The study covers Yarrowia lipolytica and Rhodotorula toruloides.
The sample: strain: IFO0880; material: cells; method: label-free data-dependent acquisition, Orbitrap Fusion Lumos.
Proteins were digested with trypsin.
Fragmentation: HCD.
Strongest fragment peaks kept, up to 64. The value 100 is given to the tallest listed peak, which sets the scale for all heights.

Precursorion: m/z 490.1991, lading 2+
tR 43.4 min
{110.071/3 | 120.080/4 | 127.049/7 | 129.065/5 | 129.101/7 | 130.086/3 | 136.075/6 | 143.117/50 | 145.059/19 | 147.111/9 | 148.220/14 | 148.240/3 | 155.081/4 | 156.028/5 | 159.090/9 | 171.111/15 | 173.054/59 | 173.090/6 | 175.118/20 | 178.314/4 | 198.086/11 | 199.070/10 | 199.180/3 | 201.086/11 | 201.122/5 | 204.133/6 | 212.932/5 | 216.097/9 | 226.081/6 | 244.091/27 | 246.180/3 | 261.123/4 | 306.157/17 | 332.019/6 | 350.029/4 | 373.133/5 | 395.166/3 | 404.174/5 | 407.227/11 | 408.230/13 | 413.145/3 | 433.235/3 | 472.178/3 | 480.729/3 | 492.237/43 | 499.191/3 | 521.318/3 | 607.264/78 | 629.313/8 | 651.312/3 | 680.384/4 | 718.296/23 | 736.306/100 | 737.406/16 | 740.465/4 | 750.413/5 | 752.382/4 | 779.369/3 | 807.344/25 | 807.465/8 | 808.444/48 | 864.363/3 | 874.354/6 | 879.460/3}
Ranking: {"DGAEDWMR": "99%"}
Molecular formula: C40H58N12O15S
Calculated monoisotopic mass: 978.3865 Da
Intensity explained: 58%
Backbone bonds with an ion: 7 of 7
Observed mass: 978.384 Da
Fragment annotation: internal GA (129.065), a2+ (145.059), Imm-W (159.090), b2+ (173.054), internal AE-CO (173.090), y1+ (175.118), internal AE (201.086), a3+ (216.097), b3-H2O+ (226.081), b3+ (244.091), y2+ (306.157), b4+ (373.133), y6-H2O++ (395.166), y6++ (404.174), y3+ (492.237), y4+ (607.264), y5-H2O+ (718.296), y5+ (736.306), y6+ (807.344), y7+ (864.363)